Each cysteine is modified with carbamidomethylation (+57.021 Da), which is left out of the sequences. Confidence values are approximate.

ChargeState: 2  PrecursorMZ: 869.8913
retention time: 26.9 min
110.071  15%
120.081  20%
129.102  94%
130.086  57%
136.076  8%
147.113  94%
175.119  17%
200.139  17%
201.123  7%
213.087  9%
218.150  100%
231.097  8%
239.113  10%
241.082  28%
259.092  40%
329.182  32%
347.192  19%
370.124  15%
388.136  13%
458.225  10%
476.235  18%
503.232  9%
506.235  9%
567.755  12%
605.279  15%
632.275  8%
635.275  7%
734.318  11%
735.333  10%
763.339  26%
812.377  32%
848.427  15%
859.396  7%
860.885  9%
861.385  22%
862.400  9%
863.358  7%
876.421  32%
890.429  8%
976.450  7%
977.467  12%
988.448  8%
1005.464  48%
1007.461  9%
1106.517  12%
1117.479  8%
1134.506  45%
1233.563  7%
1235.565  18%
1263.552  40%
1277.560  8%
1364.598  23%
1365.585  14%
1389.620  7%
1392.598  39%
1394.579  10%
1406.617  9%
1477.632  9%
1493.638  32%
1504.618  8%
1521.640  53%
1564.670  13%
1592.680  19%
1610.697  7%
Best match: N[+0.9840]SFREQLEEEEEAK
Chance of being right: 99%
Other possibilities: n/a
Modified residues: deamidation on N1 | Elemental formula: C72H111N19O31 | Theoretical neutral mass: 1737.7693 Da | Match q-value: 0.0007 | Neutral mass: 1737.768 Da | Order taken from the database: S2-R4
Explained peaks:
immonium F	120.081
y1-H2O	129.102
y1-NH3	130.086
y1	147.113
y2-H2O	200.139
y2-NH3	201.123
y2	218.150
EE-CO internal	231.097
EE-H2O internal	241.082
EE internal	259.092
y3-H2O	329.182
y3	347.192
EEE-H2O internal	370.124
EEE internal	388.136
y4-H2O	458.225
y4	476.235
b8^2	503.232
b4	506.235
b9^2	567.755
y5	605.279
b10^2	632.275
b5	635.275
y6	734.318
b6	763.339
y13^2	812.377
a7	848.427
b7-NH3	859.396
prec-H2O^2	860.885
prec-NH3^2	861.385
y7	863.358
b7	876.421
y8	976.450
a8	977.467
b8-NH3	988.448
b8	1005.464
a9	1106.517
b9-NH3	1117.479
b9	1134.506
y10	1233.563
b10	1263.552
a11	1364.598
b11	1392.598
a12	1493.638
b12-NH3	1504.618
b12	1521.640
a13	1564.670
b13	1592.680

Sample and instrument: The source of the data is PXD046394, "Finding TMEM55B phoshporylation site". Species sampled: Homo sapiens. Digestion enzyme: trypsin. The instrument was Orbitrap Fusion Lumos, and the fragmentation method was HCD.